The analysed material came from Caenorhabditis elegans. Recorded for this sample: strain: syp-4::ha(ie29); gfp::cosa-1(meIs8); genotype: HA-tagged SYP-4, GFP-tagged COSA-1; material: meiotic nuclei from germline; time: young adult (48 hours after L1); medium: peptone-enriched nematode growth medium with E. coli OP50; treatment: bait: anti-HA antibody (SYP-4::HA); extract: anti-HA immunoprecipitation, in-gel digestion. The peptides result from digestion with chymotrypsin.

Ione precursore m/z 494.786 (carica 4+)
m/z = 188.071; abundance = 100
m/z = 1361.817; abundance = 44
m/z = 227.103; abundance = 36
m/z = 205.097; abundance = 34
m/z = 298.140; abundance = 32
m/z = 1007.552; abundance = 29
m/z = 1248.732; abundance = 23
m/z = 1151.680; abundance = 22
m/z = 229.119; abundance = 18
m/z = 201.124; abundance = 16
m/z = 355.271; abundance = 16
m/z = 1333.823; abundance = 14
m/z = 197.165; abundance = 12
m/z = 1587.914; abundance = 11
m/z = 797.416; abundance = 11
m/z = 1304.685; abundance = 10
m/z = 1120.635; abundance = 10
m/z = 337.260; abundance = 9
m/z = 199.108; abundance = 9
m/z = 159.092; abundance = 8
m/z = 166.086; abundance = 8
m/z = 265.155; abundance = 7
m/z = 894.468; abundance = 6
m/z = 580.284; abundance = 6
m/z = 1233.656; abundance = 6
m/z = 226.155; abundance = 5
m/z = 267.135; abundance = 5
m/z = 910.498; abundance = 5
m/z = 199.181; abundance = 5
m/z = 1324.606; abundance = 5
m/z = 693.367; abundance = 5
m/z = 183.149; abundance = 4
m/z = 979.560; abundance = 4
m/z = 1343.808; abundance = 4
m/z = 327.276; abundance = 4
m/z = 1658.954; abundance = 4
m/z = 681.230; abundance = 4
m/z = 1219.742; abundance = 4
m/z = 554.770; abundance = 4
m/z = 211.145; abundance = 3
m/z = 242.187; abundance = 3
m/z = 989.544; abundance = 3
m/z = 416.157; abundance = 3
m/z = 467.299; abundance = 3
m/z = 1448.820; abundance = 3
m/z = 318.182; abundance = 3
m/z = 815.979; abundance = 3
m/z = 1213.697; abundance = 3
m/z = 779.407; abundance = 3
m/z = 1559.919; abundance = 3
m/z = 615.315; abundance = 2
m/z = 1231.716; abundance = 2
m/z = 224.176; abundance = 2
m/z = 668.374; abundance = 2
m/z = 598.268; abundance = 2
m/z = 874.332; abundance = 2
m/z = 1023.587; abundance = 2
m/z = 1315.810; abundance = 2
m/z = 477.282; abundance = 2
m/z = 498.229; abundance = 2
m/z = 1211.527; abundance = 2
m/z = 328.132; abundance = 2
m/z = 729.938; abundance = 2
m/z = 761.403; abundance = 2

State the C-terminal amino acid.
W = tryptophan.

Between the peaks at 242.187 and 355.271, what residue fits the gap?
It works out to 113.084, which fits leucine or isoleucine (L/I) (residue mass 113.084).

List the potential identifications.
KLLPKAKGGEEPLPEAIW
Estimated confidence: confident

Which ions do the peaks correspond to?
mz,ion
159.092,immonium W
205.097,y1
224.176,b2-H2O
242.187,b2
298.140,int. PEA
318.182,y2
327.276,a3
337.260,b3-H2O
355.271,b3
615.315,y5
729.938,b14 2+
1151.680,b11
1231.716,b12-NH3
1248.732,b12
1333.823,a13
1343.808,b13-H2O
1361.817,b13
1559.919,a15
1587.914,b15
1658.954,b16

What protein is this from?
Probable citrate synthase, mitochondrial (cts-1, P34575), residues 105 to 122.

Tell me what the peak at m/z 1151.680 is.
m/z 1151.680 is labelled b11, which refers to the first 11 residues (KLLPKAKGGEE), charge 1+.

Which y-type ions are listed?
y1, y2 and y5.